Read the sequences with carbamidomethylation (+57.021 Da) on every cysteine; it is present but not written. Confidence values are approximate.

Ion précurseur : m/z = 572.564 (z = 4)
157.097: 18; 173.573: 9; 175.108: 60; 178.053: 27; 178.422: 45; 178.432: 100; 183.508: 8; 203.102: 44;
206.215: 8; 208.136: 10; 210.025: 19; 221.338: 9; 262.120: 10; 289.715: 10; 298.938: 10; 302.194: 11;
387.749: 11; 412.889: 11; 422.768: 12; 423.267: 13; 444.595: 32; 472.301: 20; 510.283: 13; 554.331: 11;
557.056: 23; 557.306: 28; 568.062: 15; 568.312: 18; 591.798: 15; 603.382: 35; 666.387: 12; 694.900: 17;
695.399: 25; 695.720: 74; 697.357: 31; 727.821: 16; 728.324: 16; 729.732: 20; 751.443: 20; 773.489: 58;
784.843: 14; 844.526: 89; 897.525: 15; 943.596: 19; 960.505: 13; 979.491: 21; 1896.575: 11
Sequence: TTYEKYLGPQYVAGITNLKK (90%)
PTMs: none; Chemical formula: C106H167N25O31; Theoretical neutral mass: 2286.2260 Da; Intensity explained: 51%; Cleavages seen: 8 of 19; Order not fixed by the main ion series: Y3-Y6, P9-Y11, G14-I15, T16-K20
Ion assignments:
157.097: 18 <unknown>; 173.573: 9 <unknown>; 175.108: 60 <a2>; 178.053: 27 <unknown>; 178.422: 45 <unknown>; 178.432: 100 <unknown>; 183.508: 8 <unknown>; 203.102: 44 <b2>;
206.215: 8 <unknown>; 208.136: 10 <unknown>; 210.025: 19 <unknown>; 221.338: 9 <unknown>; 262.120: 10 <unknown>; 289.715: 10 <unknown>; 298.938: 10 <unknown>; 302.194: 11 <y5++>;
387.749: 11 <unknown>; 412.889: 11 <unknown>; 422.768: 12 <y8++>; 423.267: 13 <y8++ isotope>; 444.595: 32 <y12+++>; 472.301: 20 <y9++>; 510.283: 13 <unknown>; 554.331: 11 <unknown>;
557.056: 23 <unknown>; 557.306: 28 <unknown>; 568.062: 15 <precursor-H2O++++>; 568.312: 18 <precursor-NH3++++>; 591.798: 15 <unknown>; 603.382: 35 <y5>; 666.387: 12 <y12++>; 694.900: 17 <y13++>;
695.399: 25 <y13++ isotope>; 695.720: 74 <y18+++>; 697.357: 31 <unknown>; 727.821: 16 <unknown>; 728.324: 16 <unknown>; 729.732: 20 <unknown>; 751.443: 20 <y14++>; 773.489: 58 <y7>;
784.843: 14 <unknown>; 844.526: 89 <y8>; 897.525: 15 <unknown>; 943.596: 19 <y9>; 960.505: 13 <unknown>; 979.491: 21 <unknown>; 1896.575: 11 <unknown>

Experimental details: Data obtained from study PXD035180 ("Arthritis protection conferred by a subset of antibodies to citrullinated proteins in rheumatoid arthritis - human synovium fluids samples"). Source organism: Homo sapiens. The sample: material: synovial fluid, immunoprecipitated; clinical group: rheumatoid arthritis. The digestion used trypsin. Instrument: Orbitrap Fusion Lumos, HCD.